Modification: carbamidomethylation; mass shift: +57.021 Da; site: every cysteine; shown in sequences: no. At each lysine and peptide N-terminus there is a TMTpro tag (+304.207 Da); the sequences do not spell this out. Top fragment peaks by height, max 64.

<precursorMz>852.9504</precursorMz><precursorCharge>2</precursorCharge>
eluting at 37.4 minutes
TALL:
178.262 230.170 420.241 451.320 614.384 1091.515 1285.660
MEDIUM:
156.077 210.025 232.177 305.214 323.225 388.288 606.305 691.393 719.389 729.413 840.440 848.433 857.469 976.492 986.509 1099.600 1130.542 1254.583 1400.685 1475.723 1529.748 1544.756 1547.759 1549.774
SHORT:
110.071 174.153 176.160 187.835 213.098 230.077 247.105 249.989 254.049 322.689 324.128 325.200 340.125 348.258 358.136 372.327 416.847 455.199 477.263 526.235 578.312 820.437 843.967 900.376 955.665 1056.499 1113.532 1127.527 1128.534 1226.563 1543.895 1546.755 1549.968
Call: N[Deamidated]GELEQDYK
Estimated confidence: near certain
Formula: C62[13C]14H119N13[15N]4O26; Calculated mass: 1703.8863 Da; Precursor error: -0.0 ppm; Matched intensity: 61%; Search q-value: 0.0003; Neutral mass: 1703.886 Da; Residues whose order the peaks leave open: none
Assignments:
tag ion 305.214
b1 420.241
y1 451.320
b2 477.263
a3 578.312
b3 606.305
y2 614.384
a4 691.393
b4 719.389
y3 729.413
a5 820.437
y4-NH3 840.440
b5 848.433
y4 857.469
b6 976.492
y5 986.509
b7 1091.515
y6 1099.600
b8 1254.583
y8 1285.660

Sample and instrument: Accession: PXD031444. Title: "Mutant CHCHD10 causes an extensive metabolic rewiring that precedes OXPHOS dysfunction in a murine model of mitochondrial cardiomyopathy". Organism of origin: Mus musculus. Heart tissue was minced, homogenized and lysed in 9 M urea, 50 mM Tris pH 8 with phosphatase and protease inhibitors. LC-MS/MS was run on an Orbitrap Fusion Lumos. Sample conditions: material: heart. Enzymatic digestion was performed using trypsin. Spectra from Orbitrap Fusion Lumos, fragmentation method HCD.